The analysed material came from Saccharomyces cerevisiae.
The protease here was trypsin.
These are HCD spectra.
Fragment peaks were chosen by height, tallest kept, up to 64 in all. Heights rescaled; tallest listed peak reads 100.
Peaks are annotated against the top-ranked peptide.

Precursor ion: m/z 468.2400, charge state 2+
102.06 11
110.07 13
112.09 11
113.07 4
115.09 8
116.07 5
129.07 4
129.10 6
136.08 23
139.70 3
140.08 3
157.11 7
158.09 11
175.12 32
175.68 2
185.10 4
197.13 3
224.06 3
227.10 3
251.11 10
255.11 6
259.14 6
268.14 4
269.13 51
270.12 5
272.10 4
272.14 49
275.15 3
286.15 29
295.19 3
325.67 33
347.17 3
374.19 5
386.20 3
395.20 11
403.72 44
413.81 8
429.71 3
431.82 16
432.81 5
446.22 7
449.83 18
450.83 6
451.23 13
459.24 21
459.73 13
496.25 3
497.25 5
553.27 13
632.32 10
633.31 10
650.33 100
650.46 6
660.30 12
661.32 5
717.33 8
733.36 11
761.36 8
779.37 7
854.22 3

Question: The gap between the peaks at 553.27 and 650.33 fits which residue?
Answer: The spacing comes out at 97.06. That corresponds to proline (P), residue mass 97.05.

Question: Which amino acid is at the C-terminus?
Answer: It is arginine (R).

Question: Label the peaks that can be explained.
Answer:
650.33  y6+
269.13  b2-NH3+
403.72  y7++
325.67  y6++
175.12  y1+
286.15  b2+
136.08  imm. Y
459.24  p-H2O++
553.27  y5+
158.09  y1-NH3+
102.06  a1+
112.09  imm. R-NH3
395.20  y7-NH3++
733.36  a7+
632.32  y6-H2O+
761.36  b7+
157.11  y1-H2O+
259.14  y2-NH3+
497.25  b5+
268.14  b2-H2O+
496.25  y4+

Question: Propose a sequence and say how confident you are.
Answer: ERPGGYTR
P(correct): 0.99

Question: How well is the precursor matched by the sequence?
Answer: By calculation the m/z is 468.2383, which means an error of +3.6 ppm.